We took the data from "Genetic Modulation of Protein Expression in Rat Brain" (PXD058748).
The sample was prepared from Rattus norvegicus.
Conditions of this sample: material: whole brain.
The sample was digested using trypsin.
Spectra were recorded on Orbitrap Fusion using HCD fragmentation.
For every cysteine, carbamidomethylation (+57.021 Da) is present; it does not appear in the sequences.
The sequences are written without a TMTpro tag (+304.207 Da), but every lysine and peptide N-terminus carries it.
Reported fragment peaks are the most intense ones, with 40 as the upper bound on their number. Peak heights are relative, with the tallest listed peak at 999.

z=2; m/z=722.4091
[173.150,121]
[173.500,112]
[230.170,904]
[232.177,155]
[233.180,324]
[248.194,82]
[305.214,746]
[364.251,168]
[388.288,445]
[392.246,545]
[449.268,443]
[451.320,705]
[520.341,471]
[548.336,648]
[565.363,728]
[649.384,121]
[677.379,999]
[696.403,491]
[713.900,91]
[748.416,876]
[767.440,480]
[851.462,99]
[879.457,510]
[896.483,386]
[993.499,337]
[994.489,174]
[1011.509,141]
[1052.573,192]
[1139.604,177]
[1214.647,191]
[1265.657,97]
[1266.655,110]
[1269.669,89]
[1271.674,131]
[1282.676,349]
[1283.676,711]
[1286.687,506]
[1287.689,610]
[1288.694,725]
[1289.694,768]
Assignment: SGVEAMNK (prob. 99%)
PTMs: only the fixed ones | Chemical formula: C49[13C]14H108N12[15N]4O19S | Precursor error: -0.8 ppm | Share of listed intensity explained: 57% | Backbone bonds with an ion: 7 of 7 | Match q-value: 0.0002 | Protein match: 2,4-dienoyl-CoA reductase [(3E)-enoyl-CoA-producing], mitochondrial (Decr1, Q64591) | Organism: Rattus norvegicus | Observed mass: 1442.804 Da
Peak labels: 677.379: b4; 748.416: b5; 305.214: whole tag; 565.363: y2; 451.320: y1; 548.336: b3; 392.246: b1; 879.457: b6; 696.403: y3; 767.440: y4; 520.341: a3; 449.268: b2; 896.483: y5; 993.499: b7; 1052.573: y7; 364.251: a1; 649.384: a4; 851.462: a6; 713.900: precursor-17(2+)